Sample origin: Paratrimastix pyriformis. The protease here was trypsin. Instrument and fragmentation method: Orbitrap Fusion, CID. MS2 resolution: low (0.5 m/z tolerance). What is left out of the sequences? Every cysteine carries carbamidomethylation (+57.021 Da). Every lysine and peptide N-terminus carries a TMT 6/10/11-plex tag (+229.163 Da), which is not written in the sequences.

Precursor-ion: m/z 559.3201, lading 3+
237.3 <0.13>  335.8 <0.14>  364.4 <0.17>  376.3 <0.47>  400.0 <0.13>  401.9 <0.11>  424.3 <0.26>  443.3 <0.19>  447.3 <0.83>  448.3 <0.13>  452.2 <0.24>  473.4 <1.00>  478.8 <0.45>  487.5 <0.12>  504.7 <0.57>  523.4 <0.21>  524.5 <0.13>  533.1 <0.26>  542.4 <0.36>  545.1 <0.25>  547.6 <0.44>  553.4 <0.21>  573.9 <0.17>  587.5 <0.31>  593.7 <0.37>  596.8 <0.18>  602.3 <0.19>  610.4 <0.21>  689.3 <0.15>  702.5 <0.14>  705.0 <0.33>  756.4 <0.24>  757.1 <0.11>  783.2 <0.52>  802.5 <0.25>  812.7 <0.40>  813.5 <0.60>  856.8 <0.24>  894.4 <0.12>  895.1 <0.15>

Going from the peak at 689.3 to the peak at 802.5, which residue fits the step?
A gap of 113.2 fits leucine or isoleucine (L/I), residue mass 113.1.

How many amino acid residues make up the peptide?
12 amino acid residues.

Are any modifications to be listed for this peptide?
Modifications to report: none.

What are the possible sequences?
MISGALTADNPK (confident)

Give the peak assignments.
| m/z | ion |
|---|---|
| 376.3 | y1 |
| 473.4 | y2 |
| 237.3 | y2++ |
| 587.5 | y3 |
| 702.5 | y4 |
| 689.3 | b5 |
| 802.5 | b6 |
| 401.9 | b6++ |
| 452.2 | b7++ |
| 443.3 | b7-H2O++ |
| 478.8 | b8-H2O++ |
| 602.3 | b10++ or y10++ |
| 553.4 | precursor-H2O+++ |

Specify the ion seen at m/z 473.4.
Ion y2 is the peak at m/z 473.4: the last 2 residues (PK), charge 1+.

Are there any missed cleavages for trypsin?
The peptide contains none.